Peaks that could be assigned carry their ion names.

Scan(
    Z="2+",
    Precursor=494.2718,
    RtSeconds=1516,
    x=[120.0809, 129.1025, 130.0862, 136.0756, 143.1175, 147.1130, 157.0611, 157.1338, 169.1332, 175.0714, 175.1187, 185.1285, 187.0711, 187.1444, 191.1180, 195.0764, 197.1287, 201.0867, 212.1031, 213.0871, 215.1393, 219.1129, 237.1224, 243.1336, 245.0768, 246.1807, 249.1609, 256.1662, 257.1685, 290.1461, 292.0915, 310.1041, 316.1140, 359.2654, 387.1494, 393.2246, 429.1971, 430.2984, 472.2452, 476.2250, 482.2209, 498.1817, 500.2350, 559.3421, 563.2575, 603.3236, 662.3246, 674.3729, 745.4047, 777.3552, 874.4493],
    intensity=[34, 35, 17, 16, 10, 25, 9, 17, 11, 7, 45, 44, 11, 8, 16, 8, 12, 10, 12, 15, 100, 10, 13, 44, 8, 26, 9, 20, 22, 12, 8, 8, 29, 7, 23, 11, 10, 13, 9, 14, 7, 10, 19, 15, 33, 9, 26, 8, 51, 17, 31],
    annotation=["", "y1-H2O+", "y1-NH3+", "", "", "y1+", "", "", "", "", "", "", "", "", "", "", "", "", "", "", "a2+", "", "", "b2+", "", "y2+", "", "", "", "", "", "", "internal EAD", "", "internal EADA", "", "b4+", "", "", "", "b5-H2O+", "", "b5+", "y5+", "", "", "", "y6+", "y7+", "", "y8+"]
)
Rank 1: LEADALEVK (confident)
Mods: none | Molecular formula: C43H74N10O16 | Explained intensity: 45% | Backbone bonds with an ion: 7 of 8 | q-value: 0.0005 | Residues whose order the peaks leave open: L6-E7

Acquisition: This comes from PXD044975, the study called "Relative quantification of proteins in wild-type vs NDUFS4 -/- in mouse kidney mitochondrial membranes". Origin (species): Mus musculus. Sample conditions: material: kidney mitochondrial membranes; genotype: wild type; health: healthy; time: age 4-5 weeks. Cleavage enzyme: trypsin. These are HCD spectra acquired on Q Exactive HF.